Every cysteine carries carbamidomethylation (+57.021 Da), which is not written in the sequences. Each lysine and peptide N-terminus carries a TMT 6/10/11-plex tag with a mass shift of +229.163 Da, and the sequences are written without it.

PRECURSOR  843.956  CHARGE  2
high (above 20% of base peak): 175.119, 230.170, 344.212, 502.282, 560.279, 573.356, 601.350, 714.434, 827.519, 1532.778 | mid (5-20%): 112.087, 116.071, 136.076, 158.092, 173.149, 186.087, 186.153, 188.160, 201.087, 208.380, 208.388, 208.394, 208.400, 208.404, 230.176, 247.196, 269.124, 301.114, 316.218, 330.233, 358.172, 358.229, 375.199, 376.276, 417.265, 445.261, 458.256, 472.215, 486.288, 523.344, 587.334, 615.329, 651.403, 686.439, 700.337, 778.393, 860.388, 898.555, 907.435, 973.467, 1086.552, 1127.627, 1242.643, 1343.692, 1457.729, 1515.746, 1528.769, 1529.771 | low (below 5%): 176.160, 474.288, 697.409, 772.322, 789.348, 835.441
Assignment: NTGVILANDANAER
Conf.: 99%
Molecular formula: C67[13C]4H120N21[15N]O25
Monoisotopic mass: 1685.8900 Da
Intensity explained: 72%
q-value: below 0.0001
Protein match: 28S rRNA (cytosine(4447)-C(5))-methyltransferase (NOP2, P46087)
Fragment ions:
whole tag: 230.170
y5: 560.279
b4: 601.350
b5: 714.434
y1: 175.119
b3: 502.282
b1: 344.212
a4: 573.356
b6: 827.519
y10: 1086.552
a1: 316.218
y9: 973.467
y1-NH3: 158.092
b2: 445.261
a2: 417.265
b7: 898.555
y12: 1242.643
y8: 860.388
internal AND: 301.114
internal AN: 186.087
b9: 1127.627
y13: 1343.692
internal AE: 201.087
y4-NH3: 472.215
y3-NH3: 358.172
y3: 375.199
imm R-NH3: 112.087
a5: 686.439
parent-NH3(2+): 835.441
a3: 474.288
y7: 789.348
b5-NH3: 697.409
y7-NH3: 772.322

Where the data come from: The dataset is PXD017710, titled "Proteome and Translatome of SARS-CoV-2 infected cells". Taxonomy: Homo sapiens. Sample conditions: run type: fraction series; material: cells; fraction: 2. Digestion: trypsin. Fragmentation: HCD; instrument: Q Exactive HF.